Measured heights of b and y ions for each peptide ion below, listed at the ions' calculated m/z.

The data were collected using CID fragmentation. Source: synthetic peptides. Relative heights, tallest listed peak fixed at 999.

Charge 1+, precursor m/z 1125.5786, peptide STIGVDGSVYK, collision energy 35
"359.193","19" b4
"409.245","93" y3
"458.261","44" b5
"496.277","103" y4
"553.298","999" y5
"573.288","27" b6
"630.309","26" b7
"668.325","321" y6
"717.341","52" b8
"767.393","76" y7
"816.410","63" b9
"824.415","434" y8
"937.499","238" y9
"979.473","54" b10
"1038.547","31" y10

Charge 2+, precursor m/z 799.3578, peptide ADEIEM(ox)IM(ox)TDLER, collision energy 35
"304.162","98" y2
"316.114","144" b3
"390.681","13" y6++
"417.246","186" y3
"429.198","145" b4
"447.223","6" y7++
"520.741","29" y8++
"532.273","275" y4
"558.241","100" b5
"585.263","63" y9++
"633.320","573" y5
"641.805","172" y10++
"705.276","215" b6
"706.326","149" y11++
"780.356","908" y6
"818.360","282" b7
"893.440","461" y7
"965.395","261" b8
"1040.475","515" y8
"1066.443","145" b9
"1169.518","999" y9
"1181.470","155" b10
"1282.602","111" y10
"1294.554","148" b11
"1411.644","3" y11
"1423.597","167" b12

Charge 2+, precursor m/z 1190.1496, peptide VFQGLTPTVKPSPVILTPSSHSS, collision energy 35
"330.141","1" y3
"417.173","22" y4
"432.224","17" b4
"504.205","10" y5
"545.308","29" b5
"601.258","626" y6
"606.317","1" y12++
"628.356","97" b12++
"646.356","108" b6
"702.305","322" y7
"718.891","9" y14++
"726.417","10" b14++
"743.409","13" b7
"768.425","9" y15++
"815.389","148" y8
"818.949","16" y16++
"839.501","1" b16++
"844.456","30" b8
"867.475","168" y17++
"890.024","16" b17++
"917.999","211" y18++
"928.473","164" y9
"938.551","11" b18++
"943.525","148" b9
"974.541","30" y19++
"982.067","4" b19++
"1003.052","170" y20++
"1025.583","15" b20++
"1071.620","52" b10
"1124.595","108" y11
"1168.672","112" b11
"1211.627","22" y12
"1255.704","39" b12
"1308.679","527" y13
"1352.757","1" b13
"1436.774","368" y14
"1451.826","119" b14
"1535.843","55" y15
"1564.910","190" b15
"1636.891","37" y16
"1677.994","287" b16
"1733.943","999" y17
"1779.042","590" b17
"1834.991","208" y18
"1948.075","9" y19
"1963.126","34" b19

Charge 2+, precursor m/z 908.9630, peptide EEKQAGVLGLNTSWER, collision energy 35
"259.092","2" b2
"304.162","30" y2
"387.187","25" b3
"481.738","10" y8++
"490.241","66" y3
"513.285","10" b10++
"515.246","66" b4
"538.280","10" y9++
"570.306","14" b11++
"577.273","126" y4
"586.283","45" b5
"616.325","7" y11++
"643.305","14" b6
"651.844","18" y12++
"664.346","35" b13++
"678.321","142" y5
"742.373","82" b7
"757.386","24" b14++
"779.920","329" y14++
"792.363","326" y6
"821.907","30" b15++
"844.442","339" y15++
"855.457","694" b8
"905.448","5" y7
"912.479","8" b9
"962.469","996" y8
"1025.563","97" b10
"1075.553","999" y9
"1139.605","45" b11
"1174.621","180" y10
"1231.643","563" y11
"1240.653","31" b12
"1302.680","466" y12
"1327.685","24" b13
"1430.739","260" y13
"1513.765","34" b14
"1558.834","16" y14
"1642.807","72" b15

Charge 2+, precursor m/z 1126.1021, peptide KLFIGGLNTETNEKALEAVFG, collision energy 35
"322.176","2" y3
"389.255","18" b3
"393.213","4" y4
"502.339","68" b4
"522.256","8" y5
"537.303","12" b10++
"539.282","4" y10++
"559.360","42" b5
"616.382","19" b6
"635.340","13" y6
"654.328","9" y12++
"706.377","802" y7
"709.370","11" b13++
"729.466","102" b7
"773.417","27" b14++
"808.936","54" b15++
"818.415","13" y15++
"834.472","41" y8
"843.509","76" b8
"846.926","17" y16++
"865.478","86" b16++
"875.436","17" y17++
"929.999","193" b17++
"931.978","17" y18++
"944.556","61" b9
"963.515","45" y9
"965.518","251" b18++
"1015.052","999" b19++
"1073.599","134" b10
"1077.557","24" y10
"1088.586","463" b20++
"1174.647","69" b11
"1178.605","34" y11
"1288.690","72" b12
"1307.648","18" y12
"1408.695","25" y13
"1417.732","162" b13
"1522.738","44" y14
"1545.827","88" b14
"1616.864","41" b15
"1635.822","7" y15
"1692.844","31" y16
"1729.948","40" b16
"1749.865","69" y17
"1858.991","11" b17
"1862.949","22" y18
"1930.028","2" b18

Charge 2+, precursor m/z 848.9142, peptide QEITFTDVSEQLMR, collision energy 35
"258.108","42" b2
"306.159","66" y2
"371.193","121" b3
"419.243","130" y3
"431.726","16" y7++
"472.240","45" b4
"489.240","27" y8++
"547.302","262" y4
"619.309","111" b5
"663.822","62" y11++
"676.345","252" y5
"720.356","110" b6
"720.364","110" y12++
"763.377","910" y6
"784.885","86" y13++
"835.383","83" b7
"862.445","345" y7
"934.452","121" b8
"977.472","556" y8
"1021.484","54" b9
"1078.520","999" y9
"1150.526","110" b10
"1225.588","390" y10
"1278.585","53" b11
"1326.636","539" y11
"1391.669","71" b12
"1439.720","163" y12
"1522.709","64" b13

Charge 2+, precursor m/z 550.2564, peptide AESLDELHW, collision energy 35
"201.087","321" b2
"205.097","92" y1
"288.119","105" b3
"342.156","142" y2
"350.158","1" y5++
"401.203","48" b4
"406.701","3" y6++
"448.211","20" b8++
"450.217","79" y7++
"455.240","129" y3
"514.738","33" y8++
"516.230","90" b5
"584.283","146" y4
"645.273","44" b6
"699.310","500" y5
"758.357","66" b7
"812.394","158" y6
"895.416","123" b8
"899.426","999" y7
"1028.468","4" y8

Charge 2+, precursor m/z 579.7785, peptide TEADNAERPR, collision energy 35
"175.119","100" y1
"231.098","61" b2
"272.172","175" y2
"302.135","25" b3
"314.680","47" y5++
"371.701","973" y6++
"417.162","44" b4
"428.273","161" y3
"429.215","82" y7++
"444.196","56" b8++
"464.733","619" y8++
"492.723","70" b9++
"529.255","42" y9++
"557.315","999" y4
"602.242","40" b6
"628.353","56" y5
"731.284","55" b7
"742.395","127" y6
"857.422","34" y7
"887.385","98" b8
"984.438","75" b9

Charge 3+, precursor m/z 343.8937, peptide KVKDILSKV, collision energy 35
"114.589","1" b2++
"118.086","1" y1
"123.594","1" y2++
"223.652","1" y4++
"228.171","464" b2
"246.181","69" y2
"292.692","4" b5++
"333.213","999" y3
"337.708","1" y6++
"349.234","175" b6++
"356.266","40" b3
"392.750","62" b7++
"401.755","127" y7++
"446.297","693" y4
"451.289","582" y8++
"471.293","66" b4
"559.381","149" y5
"584.377","59" b5
"674.408","49" y6
"697.461","9" b6
"784.493","10" b7
"802.503","9" y7

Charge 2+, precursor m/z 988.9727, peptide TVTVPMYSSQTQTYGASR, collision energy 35
"302.171","9" b3
"333.188","3" y3
"390.210","86" y4
"401.239","46" b4
"498.292","5" b5
"553.273","81" y5
"593.278","3" y11++
"629.333","15" b6
"654.321","127" y6
"740.330","7" y13++
"782.379","78" y7
"788.857","999" y14++
"792.396","19" b7
"838.391","142" y15++
"883.427","123" y8
"888.915","195" y16++
"938.449","8" y17++
"966.460","8" b9
"1011.485","40" y9
"1094.519","25" b10
"1098.517","102" y10
"1185.549","168" y11
"1195.566","49" b11
"1323.625","38" b12
"1348.613","93" y12
"1424.673","31" b13
"1479.653","12" y13
"1576.706","844" y14
"1587.736","43" b14
"1644.757","12" b15
"1675.774","9" y15
"1715.795","30" b16
"1776.822","3" y16
"1802.827","11" b17

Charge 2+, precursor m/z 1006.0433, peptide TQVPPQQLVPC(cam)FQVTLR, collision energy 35
"288.203","1" y2
"329.182","4" b3
"389.251","6" y3
"426.235","2" b4
"488.319","4" y4
"510.768","1" y8++
"523.287","1" b5
"560.303","1" y9++
"616.378","7" y5
"651.346","7" b6
"763.446","9" y6
"779.405","13" b7
"793.430","2" y13++
"841.956","999" y14++
"891.490","130" y15++
"892.489","53" b8
"923.477","3" y7
"955.519","1" y16++
"991.557","164" b9
"1020.530","276" y8
"1088.610","1" b10
"1119.598","46" y9
"1232.682","22" y10
"1248.641","2" b11
"1360.741","11" y11
"1395.709","4" b12
"1488.799","1" y12
"1523.767","3" b13
"1585.852","8" y13
"1622.836","6" b14
"1682.905","22" y14
"1723.884","2" b15
"1781.973","1" y15
"1836.968","4" b16

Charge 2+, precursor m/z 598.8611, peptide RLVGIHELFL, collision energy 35
"270.187","8" b5++
"270.192","8" b2
"279.170","127" y2
"338.716","104" b6++
"369.261","33" b3
"386.224","1" y6++
"392.254","21" y3
"403.238","576" b7++
"426.282","6" b4
"459.780","999" b8++
"521.297","36" y4
"533.314","947" b9++
"539.366","199" b5
"658.356","118" y5
"676.425","118" b6
"771.440","4" y6
"805.468","113" b7
"828.461","17" y7
"918.552","171" b8
"927.530","7" y8
"1040.614","4" y9
"1065.620","6" b9

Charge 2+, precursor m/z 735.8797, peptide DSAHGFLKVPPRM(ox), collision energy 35
"274.103","4" b3
"308.130","13" b6++
"322.154","20" y2
"372.215","10" y6++
"411.162","98" b4
"419.207","31" y3
"428.719","14" b8++
"428.757","14" y7++
"468.184","89" b5
"478.253","16" b9++
"502.292","42" y8++
"516.260","999" y4
"526.780","10" b10++
"530.802","56" y9++
"575.306","39" b11++
"599.332","219" y10++
"615.252","433" b6
"615.328","433" y5
"634.850","47" y11++
"653.357","503" b12++
"678.366","801" y12++
"728.336","177" b7
"743.423","87" y6
"856.431","470" b8
"856.507","470" y7
"955.500","431" b9
"1003.576","76" y8
"1052.552","34" b10
"1060.597","258" y9
"1149.605","9" b11
"1197.656","9" y10
"1268.693","10" y11
"1305.706","25" b12

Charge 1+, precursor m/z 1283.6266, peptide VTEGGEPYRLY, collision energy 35
"387.187","1" b4
"444.209","5" b5
"451.266","16" y3
"573.251","9" b6
"614.330","10" y4
"670.304","5" b7
"711.382","697" y5
"833.368","16" b8
"840.425","20" y6
"897.446","28" y7
"954.468","999" y8
"989.469","369" b9
"1083.510","50" y9
"1102.553","164" b10
"1184.558","18" y10